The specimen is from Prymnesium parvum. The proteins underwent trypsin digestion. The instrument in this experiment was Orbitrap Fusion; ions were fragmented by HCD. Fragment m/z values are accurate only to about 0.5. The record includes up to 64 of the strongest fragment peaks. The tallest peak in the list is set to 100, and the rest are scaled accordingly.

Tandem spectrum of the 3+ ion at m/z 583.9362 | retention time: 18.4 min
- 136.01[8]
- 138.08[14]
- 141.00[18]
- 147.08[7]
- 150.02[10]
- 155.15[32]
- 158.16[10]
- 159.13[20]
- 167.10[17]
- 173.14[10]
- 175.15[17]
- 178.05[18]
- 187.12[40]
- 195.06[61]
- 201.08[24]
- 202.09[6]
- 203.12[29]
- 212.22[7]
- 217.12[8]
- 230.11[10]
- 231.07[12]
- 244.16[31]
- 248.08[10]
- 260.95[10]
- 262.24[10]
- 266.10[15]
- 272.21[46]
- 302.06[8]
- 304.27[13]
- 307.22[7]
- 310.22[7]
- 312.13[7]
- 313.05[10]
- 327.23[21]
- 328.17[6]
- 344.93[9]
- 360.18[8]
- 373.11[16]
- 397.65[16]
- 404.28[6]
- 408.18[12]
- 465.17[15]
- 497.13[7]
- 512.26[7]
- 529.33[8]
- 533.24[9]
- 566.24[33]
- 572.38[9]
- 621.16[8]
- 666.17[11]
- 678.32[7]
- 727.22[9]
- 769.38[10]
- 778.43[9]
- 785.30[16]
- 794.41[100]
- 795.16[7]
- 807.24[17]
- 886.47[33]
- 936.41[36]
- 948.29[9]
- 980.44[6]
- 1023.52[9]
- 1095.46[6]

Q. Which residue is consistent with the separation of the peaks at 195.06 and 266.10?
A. Gap of 71.04 observed, consistent with residue mass 71.04 for alanine (A).

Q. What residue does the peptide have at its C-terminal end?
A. R (arginine).

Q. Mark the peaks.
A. 158.16: y1-NH3 | 167.10: a2 | 175.15: y1 | 195.06: b2 | 201.08: y3²⁺ | 248.08: b3-H2O | 266.10: b3 | 272.21: y2 | 408.18: b11³⁺ | 529.33: y4 | 678.32: y11²⁺ | 727.22: b7 | 769.38: y13-H2O²⁺ | 778.43: y13²⁺ | 785.30: y6 | 886.47: y7 | 1023.52: y8

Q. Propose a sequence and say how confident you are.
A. GHAEFNAHTQQQEPR - secure, 99%

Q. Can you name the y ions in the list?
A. y1, y2, y3, y4, y6, y7, y8, y11 and y13.